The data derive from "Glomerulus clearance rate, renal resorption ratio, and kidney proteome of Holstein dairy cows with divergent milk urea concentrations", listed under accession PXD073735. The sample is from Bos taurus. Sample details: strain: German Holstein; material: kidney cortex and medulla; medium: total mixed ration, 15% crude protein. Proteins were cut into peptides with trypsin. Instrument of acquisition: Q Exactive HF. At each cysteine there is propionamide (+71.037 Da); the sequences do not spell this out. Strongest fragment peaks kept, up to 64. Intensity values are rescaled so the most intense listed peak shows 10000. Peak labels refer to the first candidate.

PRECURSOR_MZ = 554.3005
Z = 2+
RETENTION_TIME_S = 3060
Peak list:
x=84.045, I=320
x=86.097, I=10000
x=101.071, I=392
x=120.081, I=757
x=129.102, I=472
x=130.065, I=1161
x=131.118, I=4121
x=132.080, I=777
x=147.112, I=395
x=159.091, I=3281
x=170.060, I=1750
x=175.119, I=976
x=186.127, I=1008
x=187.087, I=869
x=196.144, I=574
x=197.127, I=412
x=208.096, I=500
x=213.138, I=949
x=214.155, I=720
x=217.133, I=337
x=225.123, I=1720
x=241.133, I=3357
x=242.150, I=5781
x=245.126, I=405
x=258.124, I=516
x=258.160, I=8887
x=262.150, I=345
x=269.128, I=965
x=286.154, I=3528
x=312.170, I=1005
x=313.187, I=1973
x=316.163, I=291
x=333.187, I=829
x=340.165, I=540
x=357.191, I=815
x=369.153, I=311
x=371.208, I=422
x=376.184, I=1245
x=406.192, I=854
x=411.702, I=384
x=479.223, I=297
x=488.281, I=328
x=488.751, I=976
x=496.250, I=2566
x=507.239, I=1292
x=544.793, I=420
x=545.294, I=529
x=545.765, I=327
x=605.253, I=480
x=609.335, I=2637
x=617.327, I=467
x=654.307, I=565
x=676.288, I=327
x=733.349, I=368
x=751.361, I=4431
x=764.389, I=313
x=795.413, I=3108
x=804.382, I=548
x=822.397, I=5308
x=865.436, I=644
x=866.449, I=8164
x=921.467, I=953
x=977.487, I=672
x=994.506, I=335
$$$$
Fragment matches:
86.097	immonium L/I
866.449	y7
242.150	b2
159.091	immonium W
795.413	y6
609.335	y5
496.250	y4
313.187	b3
225.123	b2-NH3
175.119	y1
488.751	y8-H2O²⁺
333.187	y3
214.155	a2
977.487	y8-NH3
545.294	prec-H2O²⁺
258.124	int(AW)
371.208	int(AWL)
245.126	y2-NH3
101.071	immonium Q
262.150	y2
994.506	y8
84.045	immonium Q-NH3
479.223	y4-NH3
316.163	y3-NH3
Assignment: LQAWLYASR, confident, 99%
Molecular formula: C52H78N14O13; Monoisotopic mass: 1106.5873 Da; Error: -0.8 ppm; Matched intensity: 47%; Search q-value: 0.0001; Protein: NADH dehydrogenase [ubiquinone] 1 alpha subcomplex subunit 10, mitochondrial (NDUFA10, P34942); Protein positions: 119-127; Observed mass: 1106.586 Da; Order taken from the database: none
Likely co-fragmented peptide: WVAPFTSGDK/2 at m/z 554.28, with y1 147.112, b2 286.154, b3 357.191, y4 406.192, y5 507.239, y6 654.307, y7 751.361, y8 822.397, y9 921.467